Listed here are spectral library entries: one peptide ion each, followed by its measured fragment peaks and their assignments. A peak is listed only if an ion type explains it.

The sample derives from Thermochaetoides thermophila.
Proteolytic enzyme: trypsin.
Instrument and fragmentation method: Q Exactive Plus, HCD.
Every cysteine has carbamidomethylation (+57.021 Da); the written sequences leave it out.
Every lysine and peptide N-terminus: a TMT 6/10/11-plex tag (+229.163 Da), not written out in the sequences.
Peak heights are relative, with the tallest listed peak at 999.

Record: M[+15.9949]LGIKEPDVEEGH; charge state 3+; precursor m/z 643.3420
102.055 55 imm(E)
110.071 465 imm(H)
156.076 999 y1
195.087 99 y2-H2O
213.098 566 y2
230.169 231 whole tag
324.129 131 y3-H2O
342.140 190 y3
377.203 39 b1
453.171 62 y4-H2O
471.182 71 y4
509.328 42 b5²⁺
570.251 103 y5
573.851 153 b6²⁺
622.011 936 precursor-CH4SO³⁺
637.339 44 precursor-H2O³⁺
679.890 381 b8²⁺
729.425 103 b9²⁺
782.330 104 y7
793.946 200 b10²⁺
858.468 172 b11²⁺
886.975 259 b12²⁺
Chance of being right: 99%

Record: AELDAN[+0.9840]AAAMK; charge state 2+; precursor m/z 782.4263
230.170 675 whole tag
273.212 84 a1
301.207 177 b1
376.275 377 y1
402.255 67 a2
430.249 350 b2
507.315 197 y2
543.333 151 b3
578.352 168 y3
649.389 203 y4
658.360 792 b4
701.397 36 a5
720.427 999 y5
729.397 268 b5
818.427 39 y6-NH3
835.454 275 y6
844.423 900 b6
906.490 441 y7
915.460 208 b7
986.496 133 b8
1021.518 196 y8
1029.541 40 a9
1057.533 173 b9
1134.602 141 y9
1263.647 98 y10
Chance of being right: 99%